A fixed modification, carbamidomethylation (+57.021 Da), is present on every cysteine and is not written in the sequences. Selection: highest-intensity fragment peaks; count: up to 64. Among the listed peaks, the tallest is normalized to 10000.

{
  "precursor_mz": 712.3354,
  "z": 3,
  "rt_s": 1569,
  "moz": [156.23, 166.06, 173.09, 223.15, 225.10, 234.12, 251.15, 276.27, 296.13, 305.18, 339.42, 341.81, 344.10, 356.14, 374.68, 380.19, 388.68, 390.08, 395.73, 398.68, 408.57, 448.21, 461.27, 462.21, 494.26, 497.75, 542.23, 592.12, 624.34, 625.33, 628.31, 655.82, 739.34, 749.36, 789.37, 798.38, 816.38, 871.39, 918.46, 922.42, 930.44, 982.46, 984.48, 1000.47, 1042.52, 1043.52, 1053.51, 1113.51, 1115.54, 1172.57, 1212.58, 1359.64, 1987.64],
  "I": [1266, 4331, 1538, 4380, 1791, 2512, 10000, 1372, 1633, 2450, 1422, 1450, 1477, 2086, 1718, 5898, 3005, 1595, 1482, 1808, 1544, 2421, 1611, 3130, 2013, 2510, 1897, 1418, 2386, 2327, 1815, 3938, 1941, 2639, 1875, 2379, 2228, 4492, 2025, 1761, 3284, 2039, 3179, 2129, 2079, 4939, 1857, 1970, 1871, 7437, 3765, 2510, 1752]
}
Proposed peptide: VSHW(diox)PHFVEIDQAHESGK
Probability: 0.35
Other candidates: another sequence or form (prob. 0.65)
Ions assigned:
388.68	b6^2+
462.21	b7^2+
542.23	b4
628.31	y6
739.34	y7-NH3
871.39	y8
984.48	y9
1113.51	y10
1212.58	y11
1359.64	y12

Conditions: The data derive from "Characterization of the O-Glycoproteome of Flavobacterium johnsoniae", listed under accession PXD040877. This sample is of Flavobacterium johnsoniae UW101 origin. Sample conditions: strain: UW101; extract: SDS-PAGE gel bands, trypsin digest. Enzymatic digestion was performed using trypsin. The instrument was Orbitrap Fusion Lumos.